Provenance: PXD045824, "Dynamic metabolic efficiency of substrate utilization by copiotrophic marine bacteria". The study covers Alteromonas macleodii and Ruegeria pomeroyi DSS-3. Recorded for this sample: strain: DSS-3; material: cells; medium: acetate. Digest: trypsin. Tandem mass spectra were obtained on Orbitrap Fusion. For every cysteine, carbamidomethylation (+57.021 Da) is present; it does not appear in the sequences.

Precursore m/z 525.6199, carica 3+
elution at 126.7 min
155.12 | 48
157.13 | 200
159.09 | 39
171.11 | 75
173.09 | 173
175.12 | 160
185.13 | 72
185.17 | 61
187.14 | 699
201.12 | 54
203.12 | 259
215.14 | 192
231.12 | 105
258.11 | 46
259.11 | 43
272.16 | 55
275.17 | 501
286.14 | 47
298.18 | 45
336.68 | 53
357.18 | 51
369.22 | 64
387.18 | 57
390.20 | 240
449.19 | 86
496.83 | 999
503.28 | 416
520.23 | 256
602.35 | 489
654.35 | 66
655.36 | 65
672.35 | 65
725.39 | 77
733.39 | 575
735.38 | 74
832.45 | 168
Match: TLTAVDAAVMVIDGAK
Confidence in the match: firm
Mods: none
Elemental formula: C68H119N17O23S
Calculated mass: 1573.8385 Da
Precursor error: -0.4 ppm
Source protein: Peptide chain release factor 3 (prfC, Q5LQ01)
Position in protein: 107-122
Taxon: Ruegeria pomeroyi
Neutral mass: 1573.838 Da
Interpreted peaks:
m/z 171.11: int(AV)
m/z 173.09: int(TA)
m/z 187.14: a2
m/z 201.12: y2-NH3
m/z 203.12: int(VM-CO)
m/z 215.14: b2
m/z 231.12: int(VM)
m/z 258.11: int(DAA)
m/z 272.16: int(TAV)
m/z 275.17: y3
m/z 286.14: int(AVD)
m/z 298.18: b3-H2O
m/z 357.18: int(AVDA)
m/z 369.22: b4-H2O
m/z 390.20: y4
m/z 503.28: y5
m/z 602.35: y6
m/z 654.35: b7-H2O
m/z 672.35: b7
m/z 733.39: y7
m/z 832.45: y8